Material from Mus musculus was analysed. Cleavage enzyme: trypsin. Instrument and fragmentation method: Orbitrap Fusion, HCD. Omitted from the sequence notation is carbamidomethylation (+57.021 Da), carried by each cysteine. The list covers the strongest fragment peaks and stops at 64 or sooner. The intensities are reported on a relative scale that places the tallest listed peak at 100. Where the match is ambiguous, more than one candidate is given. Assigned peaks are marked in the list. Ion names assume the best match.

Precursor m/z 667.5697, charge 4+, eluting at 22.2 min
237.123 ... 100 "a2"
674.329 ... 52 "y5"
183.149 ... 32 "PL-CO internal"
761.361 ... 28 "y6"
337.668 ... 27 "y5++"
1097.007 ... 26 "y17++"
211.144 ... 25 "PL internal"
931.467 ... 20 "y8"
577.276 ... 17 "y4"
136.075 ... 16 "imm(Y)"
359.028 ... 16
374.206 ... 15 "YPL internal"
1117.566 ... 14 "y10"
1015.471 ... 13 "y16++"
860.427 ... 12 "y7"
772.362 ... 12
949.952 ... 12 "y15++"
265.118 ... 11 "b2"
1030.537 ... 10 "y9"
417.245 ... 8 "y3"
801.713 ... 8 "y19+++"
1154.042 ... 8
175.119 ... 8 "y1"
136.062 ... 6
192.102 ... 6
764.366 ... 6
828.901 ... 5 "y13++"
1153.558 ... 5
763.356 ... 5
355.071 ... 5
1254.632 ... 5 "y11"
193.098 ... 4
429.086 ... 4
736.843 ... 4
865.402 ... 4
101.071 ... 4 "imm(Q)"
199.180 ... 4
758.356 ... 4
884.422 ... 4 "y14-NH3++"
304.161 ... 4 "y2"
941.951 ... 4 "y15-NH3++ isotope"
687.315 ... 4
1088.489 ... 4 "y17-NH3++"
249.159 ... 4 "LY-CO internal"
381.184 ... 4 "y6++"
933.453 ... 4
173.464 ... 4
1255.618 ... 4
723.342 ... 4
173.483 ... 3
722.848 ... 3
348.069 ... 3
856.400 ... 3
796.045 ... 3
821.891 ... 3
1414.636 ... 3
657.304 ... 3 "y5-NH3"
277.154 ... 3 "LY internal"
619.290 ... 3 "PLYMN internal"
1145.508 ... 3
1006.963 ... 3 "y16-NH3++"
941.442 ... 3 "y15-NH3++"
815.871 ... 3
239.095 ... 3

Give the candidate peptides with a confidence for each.
TYPLYMNQK(gg)CHSVAVSPCIER (0.99)

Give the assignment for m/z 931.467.
m/z 931.467, ion y8, the last 8 residues (AVSPCIER), charge 1+.

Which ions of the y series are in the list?
y1, y2, y3, y4, y5, y6, y7, y8, y9, y10, y11, y13, y15, y16, y17 and y19.

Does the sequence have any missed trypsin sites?
None.